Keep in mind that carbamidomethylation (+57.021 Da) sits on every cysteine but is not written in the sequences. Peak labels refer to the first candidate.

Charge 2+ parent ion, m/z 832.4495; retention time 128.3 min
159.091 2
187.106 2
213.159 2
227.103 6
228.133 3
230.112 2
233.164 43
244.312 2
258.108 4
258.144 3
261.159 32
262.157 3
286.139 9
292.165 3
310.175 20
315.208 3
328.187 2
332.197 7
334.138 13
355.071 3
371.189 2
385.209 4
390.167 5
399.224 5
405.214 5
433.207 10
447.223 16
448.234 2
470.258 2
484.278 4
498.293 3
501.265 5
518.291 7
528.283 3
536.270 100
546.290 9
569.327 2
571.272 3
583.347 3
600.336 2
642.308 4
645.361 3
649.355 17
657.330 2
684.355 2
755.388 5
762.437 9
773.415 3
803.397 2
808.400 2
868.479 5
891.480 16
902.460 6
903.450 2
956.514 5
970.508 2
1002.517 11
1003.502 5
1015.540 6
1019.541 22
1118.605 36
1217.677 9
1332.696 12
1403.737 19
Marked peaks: int. PE 227.103 | int. VQ 228.133 | int. QE-CO 230.112 | a2 233.164 | int. QE 258.108 | b2 261.159 | int. ADV 286.139 | y2-H2O 292.165 | y2 310.175 | b3 332.197 | int. FAD 334.138 | int. QEL 371.189 | int. ADVV 385.209 | int. PEY 390.167 | int. FADV 433.207 | b4 447.223 | int. VQEL 470.258 | int. QELL 484.278 | y8-H2O++ 501.265 | b5-H2O 528.283 | y4 536.270 | b5 546.290 | y10-H2O++ 600.336 | b6 645.361 | y5 649.355 | y6 762.437 | b7 773.415 | y7 891.480 | b8 902.460 | y8-NH3 1002.517 | b9 1015.540 | y8 1019.541 | y9 1118.605 | y10 1217.677 | y11 1332.696 | y12 1403.737
Best candidate: LFADVVQELLPEYK (very strong)
Monoisotopic mass: 1662.8869 Da; Precursor error: -1.5 ppm; Matched intensity: 84%; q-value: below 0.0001; Organism: Cricetulus griseus; Observed mass: 1662.884 Da; Residues the ladder does not order: L1-F2, P11-E12, Y13-K14

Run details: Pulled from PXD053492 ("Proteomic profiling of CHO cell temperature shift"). Sampled organism(s): Cricetulus griseus. Cells were lysed in RIPA buffer with sonication, then digested with trypsin by semi-automated SP3. Peptides were separated by nano C18 reversed-phase LC with a 150 min gradient and analysed by Orbitrap DDA (top 20 HCD) in positive mode. Sample details: strain: CHO-K1 (monoclonal antibody producing); material: cells; medium: SFM-II; treatment: temperature shift to 31 °C. Protease: trypsin. MS/MS on Orbitrap Eclipse, fragmentation by HCD.